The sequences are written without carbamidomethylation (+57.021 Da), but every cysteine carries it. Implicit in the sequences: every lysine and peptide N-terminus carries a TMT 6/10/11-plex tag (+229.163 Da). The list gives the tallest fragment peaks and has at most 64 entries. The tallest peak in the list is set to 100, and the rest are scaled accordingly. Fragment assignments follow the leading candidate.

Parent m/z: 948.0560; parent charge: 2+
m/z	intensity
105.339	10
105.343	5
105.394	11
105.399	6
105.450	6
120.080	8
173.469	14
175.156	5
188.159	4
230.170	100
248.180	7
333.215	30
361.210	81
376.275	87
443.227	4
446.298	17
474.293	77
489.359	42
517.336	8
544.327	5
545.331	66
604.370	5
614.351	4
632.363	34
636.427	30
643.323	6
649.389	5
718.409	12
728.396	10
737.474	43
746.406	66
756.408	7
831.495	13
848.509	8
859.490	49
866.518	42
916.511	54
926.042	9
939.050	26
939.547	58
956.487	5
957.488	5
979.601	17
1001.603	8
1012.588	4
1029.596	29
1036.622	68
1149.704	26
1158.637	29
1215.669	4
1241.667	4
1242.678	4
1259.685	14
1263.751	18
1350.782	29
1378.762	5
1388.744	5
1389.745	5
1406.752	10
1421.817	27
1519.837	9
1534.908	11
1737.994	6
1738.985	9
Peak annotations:
376.275,y1
489.359,y2
636.427,y3
737.474,y4
866.518,y5
979.601,y6
1036.622,y7
1149.704,y8
1263.751,y9
1350.782,y10
1421.817,y11
1534.908,y12
361.210,b1
474.293,b2
545.331,b3
632.363,b4
746.406,b5
859.490,b6
916.511,b7
1029.596,b8
1158.637,b9
1259.685,b10
1406.752,b11
1519.837,b12
848.509,y5-H2O
614.351,b4-H2O
728.396,b5-H2O
1241.667,b10-H2O
1388.744,b11-H2O
333.215,a1
446.298,a2
517.336,a3
604.370,a4
718.409,a5
831.495,a6
1001.603,a8
1378.762,a11
939.050,precursor-H2O++
939.547,precursor-NH3++
120.080,imm. F
230.170,tag ion
1242.678,b10-H2O isotope
1389.745,b11-H2O isotope
Sequence: MLASNLGIETFLK
Conf.: 99%
PTMs: only the fixed ones; Elemental formula: C81[13C]8H149N17[15N]2O23S; Monoisotopic mass: 1894.1004 Da; Intensity explained: 90%; Backbone bonds with an ion: 12 of 12; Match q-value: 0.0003; Protein's organism: Chaetomium thermophilum; Order not shown by the fragments: none

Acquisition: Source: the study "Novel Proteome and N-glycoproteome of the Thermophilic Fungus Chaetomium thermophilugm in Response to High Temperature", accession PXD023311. Species of origin: Thermochaetoides thermophila. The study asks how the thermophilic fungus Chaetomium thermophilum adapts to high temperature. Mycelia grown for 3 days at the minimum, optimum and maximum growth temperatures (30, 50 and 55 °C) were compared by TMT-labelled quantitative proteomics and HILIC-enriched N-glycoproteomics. Mycelium ground in liquid nitrogen, phenol extraction, trypsin digestion, TMT-10plex labelling, high-pH reversed-phase fractionation; HILIC glycopeptide enrichment with PNGase F deglycosylation; nanoLC-MS/MS data-dependent acquisition on Orbitrap. Recorded for this sample: strain: CGMCC 3.17990; material: mycelium; medium: CCM medium; time: 3 days growth; temperature: 30, 50 and 55 °C mixed in one TMT set; fraction: 6. The sample was digested using trypsin. Spectra were recorded on Q Exactive Plus using HCD fragmentation.